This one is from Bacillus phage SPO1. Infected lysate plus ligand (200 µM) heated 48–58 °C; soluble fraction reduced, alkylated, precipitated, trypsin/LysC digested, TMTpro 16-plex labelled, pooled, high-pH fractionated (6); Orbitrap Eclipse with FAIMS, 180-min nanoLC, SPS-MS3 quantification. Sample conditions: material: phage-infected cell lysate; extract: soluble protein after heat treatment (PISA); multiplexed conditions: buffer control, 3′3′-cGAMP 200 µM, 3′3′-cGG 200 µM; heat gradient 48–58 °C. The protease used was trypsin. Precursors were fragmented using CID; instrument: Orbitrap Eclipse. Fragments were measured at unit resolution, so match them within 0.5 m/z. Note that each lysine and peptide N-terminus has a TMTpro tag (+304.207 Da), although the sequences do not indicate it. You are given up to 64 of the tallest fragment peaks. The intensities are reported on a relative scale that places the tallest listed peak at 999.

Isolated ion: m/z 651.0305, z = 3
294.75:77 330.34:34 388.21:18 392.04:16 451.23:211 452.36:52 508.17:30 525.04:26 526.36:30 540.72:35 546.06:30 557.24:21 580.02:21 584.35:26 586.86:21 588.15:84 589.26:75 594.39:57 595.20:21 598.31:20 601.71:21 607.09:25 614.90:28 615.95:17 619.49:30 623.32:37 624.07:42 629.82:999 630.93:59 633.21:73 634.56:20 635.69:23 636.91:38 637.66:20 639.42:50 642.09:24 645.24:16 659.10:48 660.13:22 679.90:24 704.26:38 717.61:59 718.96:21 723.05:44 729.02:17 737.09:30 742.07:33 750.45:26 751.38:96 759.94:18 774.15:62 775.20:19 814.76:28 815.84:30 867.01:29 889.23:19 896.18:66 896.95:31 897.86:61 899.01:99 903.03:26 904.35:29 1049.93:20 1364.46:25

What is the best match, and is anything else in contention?
1. QILDEM[Oxidation]LEAHK: 99%

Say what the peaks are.
y5++ or y1: 451.23
b2: 546.06
y2: 588.15
b4: 774.15
b4 iso1: 775.20

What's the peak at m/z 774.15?
The identity of the m/z 774.15 peak is b4: the first 4 residues (QILD), charge 1+.